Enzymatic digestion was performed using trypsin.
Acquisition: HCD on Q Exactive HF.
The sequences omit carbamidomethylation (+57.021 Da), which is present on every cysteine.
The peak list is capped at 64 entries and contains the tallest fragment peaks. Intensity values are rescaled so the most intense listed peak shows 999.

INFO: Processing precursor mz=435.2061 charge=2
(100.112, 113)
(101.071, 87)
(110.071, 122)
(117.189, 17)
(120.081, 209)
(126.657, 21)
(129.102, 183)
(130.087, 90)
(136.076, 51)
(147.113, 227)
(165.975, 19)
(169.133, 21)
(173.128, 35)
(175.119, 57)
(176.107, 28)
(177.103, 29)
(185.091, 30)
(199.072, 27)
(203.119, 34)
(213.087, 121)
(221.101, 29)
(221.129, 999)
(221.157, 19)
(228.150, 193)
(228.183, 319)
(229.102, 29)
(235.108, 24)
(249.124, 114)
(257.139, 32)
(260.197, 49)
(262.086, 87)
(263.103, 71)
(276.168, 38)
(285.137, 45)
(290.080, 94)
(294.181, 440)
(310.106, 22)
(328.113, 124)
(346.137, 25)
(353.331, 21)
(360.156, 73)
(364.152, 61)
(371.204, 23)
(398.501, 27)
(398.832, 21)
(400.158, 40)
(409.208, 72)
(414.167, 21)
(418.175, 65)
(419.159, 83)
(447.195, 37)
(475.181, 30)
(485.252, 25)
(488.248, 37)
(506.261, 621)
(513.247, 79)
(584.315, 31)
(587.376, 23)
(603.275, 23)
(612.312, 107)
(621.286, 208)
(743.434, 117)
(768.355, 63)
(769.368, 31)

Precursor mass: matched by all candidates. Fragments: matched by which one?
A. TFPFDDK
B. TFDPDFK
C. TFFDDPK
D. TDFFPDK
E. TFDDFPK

Which one? B, TFDPDFK. In terms of matched b and y ions, the counts are 4 for A, 8 for B, 4 for C, 4 for D and 6 for E.

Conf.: 99%
Peaks accounted for:
120.081 → imm. F
129.102 → y1-H2O+
130.087 → y1-NH3+
147.113 → y1+
185.091 → internal DP-CO
213.087 → internal DP
221.129 → a2+
235.108 → internal FD-CO
249.124 → b2+
263.103 → internal FD
276.168 → y2-H2O+
294.181 → y2+
328.113 → internal DPD
346.137 → b3-H2O+
360.156 → internal FDP
364.152 → b3+
409.208 → y3+
475.181 → internal FDPD
488.248 → y4-H2O+
506.261 → y4+
603.275 → y5-H2O+
621.286 → y5+
768.355 → y6+